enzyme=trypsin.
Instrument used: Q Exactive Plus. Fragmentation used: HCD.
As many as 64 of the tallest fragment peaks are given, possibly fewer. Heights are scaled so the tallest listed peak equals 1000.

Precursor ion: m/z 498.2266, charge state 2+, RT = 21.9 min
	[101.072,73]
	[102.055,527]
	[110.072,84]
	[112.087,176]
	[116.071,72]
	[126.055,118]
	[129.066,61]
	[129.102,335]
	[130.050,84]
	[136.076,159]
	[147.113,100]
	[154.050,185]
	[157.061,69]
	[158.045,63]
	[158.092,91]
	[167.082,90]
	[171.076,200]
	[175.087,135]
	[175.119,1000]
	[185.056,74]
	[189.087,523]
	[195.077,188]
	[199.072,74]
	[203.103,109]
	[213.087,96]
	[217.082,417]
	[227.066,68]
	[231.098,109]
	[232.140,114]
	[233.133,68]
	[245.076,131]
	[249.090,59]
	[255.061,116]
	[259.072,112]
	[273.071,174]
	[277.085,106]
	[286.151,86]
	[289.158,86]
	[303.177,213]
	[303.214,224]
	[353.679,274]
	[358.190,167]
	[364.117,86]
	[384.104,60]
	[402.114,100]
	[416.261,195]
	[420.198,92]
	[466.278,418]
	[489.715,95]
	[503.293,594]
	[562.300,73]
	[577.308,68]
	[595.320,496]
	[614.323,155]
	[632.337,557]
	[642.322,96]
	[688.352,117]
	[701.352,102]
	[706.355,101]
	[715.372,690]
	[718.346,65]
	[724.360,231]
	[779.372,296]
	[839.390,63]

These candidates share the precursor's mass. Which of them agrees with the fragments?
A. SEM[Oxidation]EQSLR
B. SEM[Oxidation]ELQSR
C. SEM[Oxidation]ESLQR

Candidate C.

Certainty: 0.99
Annotation: 175.12 (y1); 715.37 (y6-64); 503.29 (y4); 632.34 (y5); 102.06 (immonium E); 189.09 (a2); 217.08 (b2); 779.37 (y6); 303.18 (y2); 416.26 (y3); 112.09 (immonium R-17); 614.32 (y5-18); 489.72 (precursor-17(2+)); 158.09 (y1-17); 364.12 (b3); 286.15 (y2-17); 199.07 (b2-18); 101.07 (immonium Q)